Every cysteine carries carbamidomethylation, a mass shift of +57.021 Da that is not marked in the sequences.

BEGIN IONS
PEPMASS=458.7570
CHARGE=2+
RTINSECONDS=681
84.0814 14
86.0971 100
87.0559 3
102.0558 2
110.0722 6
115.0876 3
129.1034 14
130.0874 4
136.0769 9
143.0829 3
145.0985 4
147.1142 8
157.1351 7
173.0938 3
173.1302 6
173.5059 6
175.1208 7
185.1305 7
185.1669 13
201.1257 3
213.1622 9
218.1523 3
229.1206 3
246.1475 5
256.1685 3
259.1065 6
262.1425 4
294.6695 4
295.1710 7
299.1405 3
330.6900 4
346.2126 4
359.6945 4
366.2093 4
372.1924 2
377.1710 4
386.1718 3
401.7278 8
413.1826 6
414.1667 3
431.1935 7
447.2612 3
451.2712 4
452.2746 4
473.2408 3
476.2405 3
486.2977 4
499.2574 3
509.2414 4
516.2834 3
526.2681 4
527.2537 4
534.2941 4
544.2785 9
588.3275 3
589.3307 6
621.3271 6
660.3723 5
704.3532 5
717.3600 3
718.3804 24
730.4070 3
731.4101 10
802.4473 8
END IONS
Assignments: 86.0971 imm. L/I, 129.1034 y1-H2O, 84.0814 imm. K-NH3, 185.1669 a2, 213.1622 b2, 147.1142 y1, 704.3532 y6, 130.0874 y1-NH3, 262.1425 y2, 377.1710 y3, 476.2405 y4, 102.0558 imm. E
Possible sequences:
1. VLEVVDDK, 0.70
2. something unlisted, 0.30
Observed mass: 915.499 Da

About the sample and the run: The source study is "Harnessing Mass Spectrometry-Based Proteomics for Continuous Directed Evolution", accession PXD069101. Taxonomy: Saccharomyces cerevisiae. The digest was prepared with trypsin. Fragmentation used: HCD.